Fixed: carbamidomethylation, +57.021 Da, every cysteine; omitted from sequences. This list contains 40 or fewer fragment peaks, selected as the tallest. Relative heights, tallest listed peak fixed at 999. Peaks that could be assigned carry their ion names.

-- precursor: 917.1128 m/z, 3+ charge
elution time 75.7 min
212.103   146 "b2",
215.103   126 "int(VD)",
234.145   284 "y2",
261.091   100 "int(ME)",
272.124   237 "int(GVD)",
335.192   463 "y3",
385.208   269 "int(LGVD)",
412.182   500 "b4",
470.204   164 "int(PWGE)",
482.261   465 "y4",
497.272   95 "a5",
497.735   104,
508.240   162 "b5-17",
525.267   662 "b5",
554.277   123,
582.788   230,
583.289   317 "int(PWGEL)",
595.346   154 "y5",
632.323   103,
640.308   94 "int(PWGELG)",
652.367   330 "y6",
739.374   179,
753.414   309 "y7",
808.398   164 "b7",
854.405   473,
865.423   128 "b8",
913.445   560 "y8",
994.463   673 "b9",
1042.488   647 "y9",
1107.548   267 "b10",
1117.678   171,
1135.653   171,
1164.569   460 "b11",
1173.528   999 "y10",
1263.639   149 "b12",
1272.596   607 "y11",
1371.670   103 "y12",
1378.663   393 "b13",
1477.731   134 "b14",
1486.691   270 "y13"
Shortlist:
1) PNAELPWGELGVDVVMECTGLFTSK	40%
2) NPAELPWGELGVDVVMECTGLFTSK	35%
These differ by one swap of neighbours.
Neutral mass: 2748.317 Da

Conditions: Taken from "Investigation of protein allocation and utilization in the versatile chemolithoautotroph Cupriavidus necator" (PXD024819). Source species: Cupriavidus necator H16. Conditions of this sample: strain: H16 (DSM 428); genome: GCA_000009285.2; material: whole cells; setting: chemostat steady state; medium: minimal medium, ammonium limitation (fructose carbon source); dilution rate: 0.20 per hour. The digesting enzyme was trypsin. The fragmentation method was HCD, and the measurements were made on Q Exactive HF.